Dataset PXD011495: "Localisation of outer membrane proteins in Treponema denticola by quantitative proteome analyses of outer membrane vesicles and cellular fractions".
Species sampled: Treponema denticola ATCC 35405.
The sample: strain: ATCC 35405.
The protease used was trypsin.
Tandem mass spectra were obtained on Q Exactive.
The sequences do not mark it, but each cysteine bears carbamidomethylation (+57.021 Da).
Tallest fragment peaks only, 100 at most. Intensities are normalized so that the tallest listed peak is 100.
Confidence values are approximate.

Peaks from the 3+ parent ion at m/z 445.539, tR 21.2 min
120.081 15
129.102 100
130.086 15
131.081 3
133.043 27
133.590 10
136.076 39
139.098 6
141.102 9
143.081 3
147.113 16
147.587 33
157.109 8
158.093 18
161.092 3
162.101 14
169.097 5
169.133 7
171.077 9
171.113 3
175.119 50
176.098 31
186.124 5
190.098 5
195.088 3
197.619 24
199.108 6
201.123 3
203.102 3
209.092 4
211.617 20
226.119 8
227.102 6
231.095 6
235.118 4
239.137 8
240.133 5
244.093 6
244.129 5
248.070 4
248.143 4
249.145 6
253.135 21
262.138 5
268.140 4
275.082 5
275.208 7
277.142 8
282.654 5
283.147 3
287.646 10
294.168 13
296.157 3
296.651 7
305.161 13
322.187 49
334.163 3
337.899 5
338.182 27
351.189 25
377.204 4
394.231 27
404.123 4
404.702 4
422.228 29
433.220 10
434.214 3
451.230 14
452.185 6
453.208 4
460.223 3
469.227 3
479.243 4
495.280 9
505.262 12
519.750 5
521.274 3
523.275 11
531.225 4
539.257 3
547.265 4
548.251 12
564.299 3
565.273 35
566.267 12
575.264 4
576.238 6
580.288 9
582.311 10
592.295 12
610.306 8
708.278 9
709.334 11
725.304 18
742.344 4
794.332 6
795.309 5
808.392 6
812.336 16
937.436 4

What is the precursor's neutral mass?
It is 1333.595 Da, since (m/z − 1.00728) × 3 gives that value.

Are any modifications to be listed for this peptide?
Negative.

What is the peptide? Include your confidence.
RHGATSCNEFR (prob. 99%)

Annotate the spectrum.
120.081 immonium F, 133.043 immonium C(cam), 147.587 b2++, 157.109 y1-H2O, 158.093 y1-NH3, 175.119 y1, 176.098 b3++, 195.088 int(HG), 203.102 b4-NH3++, 211.617 b4++, 226.119 y3++, 244.093 int(NE), 248.070 int(SC), 253.135 b5-H2O++, 262.138 b5++, 275.082 int(CN), 277.142 b2-NH3, 294.168 b2, 296.651 b6-H2O++, 305.161 y2-NH3, 322.187 y2, 334.163 b3-NH3, 351.189 b3, 394.231 a4, 404.123 int(CNE), 422.228 b4, 433.220 y3-H2O, 451.230 y3, 495.280 a5, 505.262 b5-H2O, 523.275 b5, 547.265 y4-H2O, 548.251 y4-NH3, 565.273 y4, 582.311 a6, 592.295 b6-H2O, 610.306 b6, 708.278 y5-NH3, 725.304 y5, 794.332 y6-H2O, 795.309 y6-NH3, 812.336 y6

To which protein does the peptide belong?
Glutamate--tRNA ligase (gltX, Q73R87), residues 255 to 265.

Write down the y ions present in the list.
y1, y2, y3, y4, y5 and y6.